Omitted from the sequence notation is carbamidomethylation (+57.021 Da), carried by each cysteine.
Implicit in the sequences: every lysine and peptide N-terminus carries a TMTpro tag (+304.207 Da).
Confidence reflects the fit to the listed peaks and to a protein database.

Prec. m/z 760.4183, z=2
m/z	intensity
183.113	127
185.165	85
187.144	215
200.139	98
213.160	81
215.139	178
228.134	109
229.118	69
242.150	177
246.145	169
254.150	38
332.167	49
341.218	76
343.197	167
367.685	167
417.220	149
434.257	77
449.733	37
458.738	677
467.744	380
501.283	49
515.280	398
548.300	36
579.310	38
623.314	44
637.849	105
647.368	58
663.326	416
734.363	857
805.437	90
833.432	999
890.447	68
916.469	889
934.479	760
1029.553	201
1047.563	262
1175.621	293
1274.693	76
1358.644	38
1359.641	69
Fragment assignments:
m/z 246.145: y2
m/z 434.257: b1
m/z 548.300: b2
m/z 663.326: b3
m/z 734.363: b4
m/z 833.432: b5
m/z 934.479: b6
m/z 1047.563: b7
m/z 1175.621: b8
m/z 1274.693: b9
m/z 228.134: y2-H2O
m/z 229.118: y2-NH3
m/z 916.469: b6-H2O
m/z 1029.553: b7-H2O
m/z 805.437: a5
m/z 185.165: internal VL-CO
m/z 187.144: internal TI-CO
m/z 213.160: internal VL
m/z 215.139: internal TI
m/z 242.150: internal IQ
m/z 341.218: internal IQV
m/z 343.197: internal TIQ
Assignment: ENDAVTIQVLN [confident]
Modified residues: only the fixed ones
Precursor error: +0.4 ppm
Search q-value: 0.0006
From protein: Vacuolar protein sorting-associated protein 35 (Vps35, Q9EQH3)
Species: Mus musculus
Observed mass: 1518.822 Da
Peptide ends: one end was not made by the enzyme
Residues whose order the peaks leave open: L10-N11

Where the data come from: The sample material stems from Mus musculus. Sample details: extract: streptavidin-enriched biotinylated proteins; fraction: fraction 3. The enzyme used for digestion was trypsin. Fragmented using HCD.